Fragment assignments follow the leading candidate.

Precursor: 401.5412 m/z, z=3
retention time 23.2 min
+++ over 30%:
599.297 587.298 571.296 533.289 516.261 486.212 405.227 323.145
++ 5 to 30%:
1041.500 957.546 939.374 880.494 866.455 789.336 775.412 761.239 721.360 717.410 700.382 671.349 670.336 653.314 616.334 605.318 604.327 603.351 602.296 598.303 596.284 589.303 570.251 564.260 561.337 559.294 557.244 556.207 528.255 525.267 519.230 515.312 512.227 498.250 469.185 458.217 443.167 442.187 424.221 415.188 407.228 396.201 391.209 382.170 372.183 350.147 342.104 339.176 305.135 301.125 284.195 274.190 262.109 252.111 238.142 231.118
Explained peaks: 516.261 y4-NH3 | 405.227 y3 | 533.289 y4 | 486.212 b4 | 323.145 b3 | 599.297 b5 | 587.298 y5-NH3 | 604.327 y5 | 700.382 y6-NH3 | 305.135 b3-H2O | 458.217 a4 | 717.410 y6 | 274.190 y2 | 528.255 internal NHYL | 252.111 internal NH | 231.118 internal MV | 670.336 b6 | 653.314 b6-NH3 | 469.185 b4-NH3
First choice: ANHYLAQMVR (0.99)
Mods: none | Molecular formula: C52H83N17O14S | Precursor error: -0.7 ppm | Share of listed intensity explained: 60% | Bonds covered: 6 of 9 | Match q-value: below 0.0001 | Residues the ladder does not order: A1-H3, V9-R10

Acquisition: The biological material was derived from Flavobacterium johnsoniae. The digesting enzyme was trypsin. Instrument for these spectra: timsTOF Pro.